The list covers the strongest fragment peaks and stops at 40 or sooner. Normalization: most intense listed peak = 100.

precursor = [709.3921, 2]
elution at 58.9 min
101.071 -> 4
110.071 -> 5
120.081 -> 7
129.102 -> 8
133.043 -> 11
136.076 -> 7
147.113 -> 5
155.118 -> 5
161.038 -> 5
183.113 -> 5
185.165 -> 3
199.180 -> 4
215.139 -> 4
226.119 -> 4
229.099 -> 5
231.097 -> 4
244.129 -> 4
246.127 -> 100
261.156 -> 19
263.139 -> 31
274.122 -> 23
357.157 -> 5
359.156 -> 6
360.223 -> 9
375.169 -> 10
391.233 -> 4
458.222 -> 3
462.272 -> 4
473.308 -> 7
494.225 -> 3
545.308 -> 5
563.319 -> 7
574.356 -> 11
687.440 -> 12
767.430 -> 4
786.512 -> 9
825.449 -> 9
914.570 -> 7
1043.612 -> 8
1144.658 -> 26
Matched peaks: 101.071 imm(Q) | 129.102 y1-H2O | 133.043 a1 | 147.113 y1 | 215.139 internal IT | 231.097 internal TE | 244.129 y2-NH3 | 246.127 a2 | 261.156 y2 | 274.122 b2 | 357.157 b3-H2O | 359.156 internal TEQ | 360.223 y3 | 375.169 b3 | 458.222 internal TEQV | 473.308 y4 | 574.356 y5 | 687.440 y6 | 786.512 y7 | 914.570 y8 | 1043.612 y9 | 1144.658 y10
Candidate sequences:
1. C(+57.02)ITEQVLTLVNK - 99%
Calculated mass: 1416.7647 Da | Share of listed intensity explained: 71% | Protein match: Dolichyl-diphosphooligosaccharide--protein glycosyltransferase subunit 1 (RPN1, P04843) | Protein positions: 477-488 | Species: Homo sapiens | Neutral mass: 1416.770 Da

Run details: Sample organism: Homo sapiens. Experimental condition: strain: HCA2-hTert; material: primary fibroblasts; genotype: ATG5 knockout; treatment: heavy SILAC labeling (13C6 Arg, 13C6 Lys); time: 4 days of labeling; medium: SILAC MEM with 15% dialyzed FBS; setting: confluent quiescent culture; fraction: 5. Fragmentation method: HCD.